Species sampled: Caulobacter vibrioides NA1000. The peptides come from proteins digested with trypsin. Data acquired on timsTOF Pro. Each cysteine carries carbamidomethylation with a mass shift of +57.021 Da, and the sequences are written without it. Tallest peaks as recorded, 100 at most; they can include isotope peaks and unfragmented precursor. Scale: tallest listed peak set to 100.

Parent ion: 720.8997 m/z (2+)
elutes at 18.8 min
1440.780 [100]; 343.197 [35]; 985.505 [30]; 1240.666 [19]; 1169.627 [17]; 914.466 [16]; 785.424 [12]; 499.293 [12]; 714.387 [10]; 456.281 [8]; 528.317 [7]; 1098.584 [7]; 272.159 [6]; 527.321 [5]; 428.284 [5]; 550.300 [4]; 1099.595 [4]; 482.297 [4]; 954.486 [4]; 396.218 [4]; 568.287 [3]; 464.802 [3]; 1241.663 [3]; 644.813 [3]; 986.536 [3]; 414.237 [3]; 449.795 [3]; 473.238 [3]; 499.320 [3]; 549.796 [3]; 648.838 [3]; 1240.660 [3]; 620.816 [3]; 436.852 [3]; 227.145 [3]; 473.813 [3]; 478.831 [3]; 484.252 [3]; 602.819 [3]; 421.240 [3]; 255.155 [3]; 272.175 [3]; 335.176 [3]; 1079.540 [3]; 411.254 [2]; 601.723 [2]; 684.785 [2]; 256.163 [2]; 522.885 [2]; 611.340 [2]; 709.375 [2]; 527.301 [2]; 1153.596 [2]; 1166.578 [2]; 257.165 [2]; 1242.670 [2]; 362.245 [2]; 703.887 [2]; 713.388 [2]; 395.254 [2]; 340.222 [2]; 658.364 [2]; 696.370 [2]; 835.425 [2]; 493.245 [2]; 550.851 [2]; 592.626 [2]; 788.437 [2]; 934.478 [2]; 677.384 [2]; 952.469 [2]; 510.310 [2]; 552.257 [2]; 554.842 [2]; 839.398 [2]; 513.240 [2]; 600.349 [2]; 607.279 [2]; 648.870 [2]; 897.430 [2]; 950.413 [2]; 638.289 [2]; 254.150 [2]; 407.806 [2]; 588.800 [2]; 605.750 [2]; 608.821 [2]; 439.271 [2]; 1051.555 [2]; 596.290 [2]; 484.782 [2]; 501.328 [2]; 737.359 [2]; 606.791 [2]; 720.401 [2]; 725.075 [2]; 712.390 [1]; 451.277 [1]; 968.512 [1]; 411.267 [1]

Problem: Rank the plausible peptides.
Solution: {"SLAALAEANTHSKK": 0.90}

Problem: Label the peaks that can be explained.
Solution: y3 +SKK = 362.245, y4 +H = 499.293, y5 +T = 600.349, y6 +N = 714.387, y7 +A = 785.424, y8 +E = 914.466, y9 +A = 985.505, y10 +L = 1098.584, y10^2+ = 549.796, y11 +A = 1169.627, y12 +A = 1240.666, y13^2+ +L = 677.384, b3 +SLA = 272.159, b4 +A = 343.197, b5 +L = 456.281, b6 +A = 527.321, b11 = 1079.540, b12 +S = 1166.578, y6-18 = 696.370, y8-17 = 897.430, y9-18^2+ = 484.252, b3-18 = 254.150, b8-18 = 709.375, a5 = 428.284, a6 = 499.320, a11 = 1051.555, prec-17^2+ = 712.390, prec = 1440.780, LAA internal = 256.163, y10 iso1 = 1099.595, y12 iso1 = 1241.663, y12 iso2 = 1242.670

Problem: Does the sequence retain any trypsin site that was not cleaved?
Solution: Missed cleavages: 1; C-terminal to K13.

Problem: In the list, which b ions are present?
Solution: b3, b4, b5, b6, b11 and b12.

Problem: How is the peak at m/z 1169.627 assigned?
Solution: At m/z 1169.627: y11, corresponding to the last 11 residues (ALAEANTHSKK), charge 1+.